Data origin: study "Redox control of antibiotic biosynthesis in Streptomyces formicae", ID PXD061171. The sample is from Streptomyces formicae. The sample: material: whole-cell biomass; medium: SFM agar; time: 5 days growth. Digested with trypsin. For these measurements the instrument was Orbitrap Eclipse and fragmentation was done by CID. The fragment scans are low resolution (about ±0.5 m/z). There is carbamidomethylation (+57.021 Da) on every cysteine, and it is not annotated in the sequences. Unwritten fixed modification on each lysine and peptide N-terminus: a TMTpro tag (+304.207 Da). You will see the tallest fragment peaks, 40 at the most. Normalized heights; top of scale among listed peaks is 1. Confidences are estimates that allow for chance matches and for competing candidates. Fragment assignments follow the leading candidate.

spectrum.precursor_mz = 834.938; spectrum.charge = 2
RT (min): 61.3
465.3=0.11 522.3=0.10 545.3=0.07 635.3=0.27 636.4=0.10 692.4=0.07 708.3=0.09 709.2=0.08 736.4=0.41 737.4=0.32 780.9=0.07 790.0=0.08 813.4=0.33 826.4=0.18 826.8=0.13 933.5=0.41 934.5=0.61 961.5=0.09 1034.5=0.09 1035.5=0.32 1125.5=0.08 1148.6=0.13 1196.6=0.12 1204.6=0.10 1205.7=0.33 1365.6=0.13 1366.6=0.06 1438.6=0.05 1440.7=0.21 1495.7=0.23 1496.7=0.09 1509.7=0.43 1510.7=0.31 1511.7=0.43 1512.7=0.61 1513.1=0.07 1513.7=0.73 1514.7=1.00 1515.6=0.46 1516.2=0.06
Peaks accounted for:
y5: 545.3
y6 +Y: 708.3
y8 +PQ: 933.5
y9 +T: 1034.5
y11 +GL: 1204.6
b1 +C: 465.3
b2 +G: 522.3
b3 +L: 635.3
b4 +T: 736.4
b6 +PQ: 961.5
b10: 1365.6
b3 13C: 636.4
b10 13C: 1366.6
Suggested sequence: CGLTPQYAGLER, secure
Mods: only the fixed ones; Theoretical neutral mass: 1667.8626 Da; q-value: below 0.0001